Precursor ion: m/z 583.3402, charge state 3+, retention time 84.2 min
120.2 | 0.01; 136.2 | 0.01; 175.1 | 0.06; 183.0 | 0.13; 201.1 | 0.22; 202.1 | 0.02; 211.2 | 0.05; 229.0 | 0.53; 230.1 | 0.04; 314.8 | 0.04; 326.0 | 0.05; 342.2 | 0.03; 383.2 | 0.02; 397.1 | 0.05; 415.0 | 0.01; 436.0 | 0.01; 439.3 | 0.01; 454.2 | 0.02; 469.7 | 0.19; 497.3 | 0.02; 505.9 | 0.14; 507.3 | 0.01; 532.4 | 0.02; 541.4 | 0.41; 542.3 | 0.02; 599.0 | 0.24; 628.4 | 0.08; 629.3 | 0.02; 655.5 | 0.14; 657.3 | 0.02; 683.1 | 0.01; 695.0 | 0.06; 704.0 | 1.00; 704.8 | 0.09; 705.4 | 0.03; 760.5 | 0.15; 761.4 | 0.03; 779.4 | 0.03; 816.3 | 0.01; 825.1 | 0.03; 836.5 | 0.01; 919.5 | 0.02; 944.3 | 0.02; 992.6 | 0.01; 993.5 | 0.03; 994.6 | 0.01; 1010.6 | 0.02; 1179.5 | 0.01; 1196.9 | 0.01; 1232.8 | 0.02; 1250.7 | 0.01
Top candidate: VEIPIDAPGIDALLRR
Chance of being right: 0.99
PTMs: none | Monoisotopic mass: 1746.9992 Da | Precursor error: -0.3 ppm | Cleavages seen: 9 of 15
Peak assignments: y(1) 175.1 | a(2) 201.1 | b(2)-H2O 211.2 | b(2) 229.0 | y(5)++ 314.8 | b(3) 342.2 | y(13)+++ 469.7 | y(9)++ 505.9 | y(10)++ 541.4 | y(11)++ 599.0 | y(5) 628.4 | y(5) M+1 629.3 | y(12)++ 655.5 | y(13)-H2O++ 695.0 | y(13)++ 704.0 | y(14)++ 760.5 | y(15)++ 825.1 | y(9)-NH3 993.5 | y(9)-NH3 M+1 994.6 | y(9) 1010.6

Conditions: The protease used was trypsin. The instrument was Orbitrap Fusion, and the fragmentation method was HCD. Fragment m/z values are accurate only to about 0.5.